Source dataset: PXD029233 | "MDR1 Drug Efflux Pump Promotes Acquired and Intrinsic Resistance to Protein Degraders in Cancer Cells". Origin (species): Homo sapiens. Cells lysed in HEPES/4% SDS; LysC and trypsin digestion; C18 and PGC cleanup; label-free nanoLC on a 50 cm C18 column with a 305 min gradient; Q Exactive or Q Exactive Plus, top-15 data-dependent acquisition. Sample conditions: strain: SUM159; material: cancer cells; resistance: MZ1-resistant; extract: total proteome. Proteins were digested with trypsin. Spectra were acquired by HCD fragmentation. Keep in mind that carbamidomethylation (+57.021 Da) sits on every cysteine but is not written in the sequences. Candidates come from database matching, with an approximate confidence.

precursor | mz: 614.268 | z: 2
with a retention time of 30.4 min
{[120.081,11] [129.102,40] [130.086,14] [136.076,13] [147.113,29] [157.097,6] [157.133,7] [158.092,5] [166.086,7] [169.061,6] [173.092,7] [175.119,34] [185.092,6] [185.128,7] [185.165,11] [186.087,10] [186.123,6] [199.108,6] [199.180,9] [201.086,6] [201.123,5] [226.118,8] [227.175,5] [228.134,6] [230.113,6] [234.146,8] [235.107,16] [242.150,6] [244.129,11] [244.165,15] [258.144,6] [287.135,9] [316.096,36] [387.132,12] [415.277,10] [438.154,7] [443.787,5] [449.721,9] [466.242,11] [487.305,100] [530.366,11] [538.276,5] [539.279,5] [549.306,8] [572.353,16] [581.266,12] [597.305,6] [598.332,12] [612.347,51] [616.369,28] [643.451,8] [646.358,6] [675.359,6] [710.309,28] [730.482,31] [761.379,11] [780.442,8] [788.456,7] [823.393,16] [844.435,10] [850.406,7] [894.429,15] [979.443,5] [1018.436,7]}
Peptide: EGM[+15.9949]ALEDYQR
Certainty: secure, 99%
Modifications: oxidation on M3
Chemical formula: C50H78N14O20S
Theoretical neutral mass: 1226.5238 Da
Share of listed intensity explained: 22%
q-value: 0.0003
Source protein: mRNA export factor GLE1 (GLE1, Q53GS7)
Position in protein: 540-549
Measured neutral mass: 1226.521 Da
Peaks accounted for: imm. Y at 136.076, y1-NH3 at 158.092, b2-H2O at 169.061, y1 at 175.119, b3-H2O at 316.096, b4-H2O at 387.132, y3 at 466.242, y4 at 581.266, y5 at 710.309, y6 at 823.393, y7 at 894.429